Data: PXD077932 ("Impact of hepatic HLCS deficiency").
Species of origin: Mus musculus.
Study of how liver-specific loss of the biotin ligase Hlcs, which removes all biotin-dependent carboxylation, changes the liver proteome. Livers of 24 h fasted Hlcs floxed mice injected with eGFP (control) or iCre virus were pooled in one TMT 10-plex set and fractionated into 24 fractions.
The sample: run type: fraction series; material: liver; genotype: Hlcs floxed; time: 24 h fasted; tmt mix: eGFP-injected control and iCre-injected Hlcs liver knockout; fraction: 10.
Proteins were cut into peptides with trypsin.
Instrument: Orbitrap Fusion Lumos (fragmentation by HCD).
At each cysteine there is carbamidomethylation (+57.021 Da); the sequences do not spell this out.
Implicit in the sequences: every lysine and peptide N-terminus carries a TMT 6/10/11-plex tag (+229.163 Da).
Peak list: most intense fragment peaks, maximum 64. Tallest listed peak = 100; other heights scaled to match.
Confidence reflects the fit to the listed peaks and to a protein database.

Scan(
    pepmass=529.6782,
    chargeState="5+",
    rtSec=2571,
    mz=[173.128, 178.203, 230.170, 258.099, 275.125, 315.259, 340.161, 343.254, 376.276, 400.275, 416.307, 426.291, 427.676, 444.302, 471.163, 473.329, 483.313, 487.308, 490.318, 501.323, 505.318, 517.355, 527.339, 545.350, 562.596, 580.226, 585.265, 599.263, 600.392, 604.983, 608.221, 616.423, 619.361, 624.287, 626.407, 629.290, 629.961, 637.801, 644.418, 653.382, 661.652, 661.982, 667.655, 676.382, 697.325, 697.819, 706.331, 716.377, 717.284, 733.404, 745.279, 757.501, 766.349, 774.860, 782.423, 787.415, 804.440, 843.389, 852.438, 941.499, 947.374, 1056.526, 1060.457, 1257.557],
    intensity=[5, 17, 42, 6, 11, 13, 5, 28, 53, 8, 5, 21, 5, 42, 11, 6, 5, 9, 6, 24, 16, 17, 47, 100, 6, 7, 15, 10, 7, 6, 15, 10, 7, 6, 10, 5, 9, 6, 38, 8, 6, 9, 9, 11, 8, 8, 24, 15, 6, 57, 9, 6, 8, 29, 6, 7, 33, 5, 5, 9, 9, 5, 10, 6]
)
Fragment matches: 376.276 = y1 | 505.318 = y2 | 619.361 = y3 | 676.382 = y4 | 733.404 = y5 | 804.440 = y6 | 941.499 = y7 | 1056.526 = y8 | 637.801 = y9++ | 706.331 = y10++ | 774.860 = y11++ | 843.389 = y12++ | 562.596 = y12+++ | 629.961 = y14+++ | 667.655 = y15+++ | 343.254 = b1 | 444.302 = b2 | 545.350 = b3 | 644.418 = b4 | 757.501 = b5 | 852.438 = b12++ | 487.308 = y2-H2O | 716.377 = y5-NH3 | 787.415 = y6-NH3 | 1257.557 = y9-NH3 | 629.290 = y9-NH3++ | 697.325 = y10-H2O++ | 697.819 = y10-NH3++ | 766.349 = y11-NH3++ | 426.291 = b2-H2O | 527.339 = b3-H2O | 626.407 = b4-H2O | 315.259 = a1 | 416.307 = a2 | 517.355 = a3 | 616.423 = a4 | 275.125 = int. HH | 340.161 = int. TTH | 471.163 = int. HW(diox)D | 608.221 = int. HHW(diox)D | 230.170 = tag ion
Candidate peptides:
1. LTTVLTTHHHW(diox)DHAGGNEK: 90%
Modifications: dioxidation on W11
Precursor error: -0.5 ppm
Protein's organism: Mus musculus
Observed mass: 2643.355 Da
Order not fixed by the main ion series: none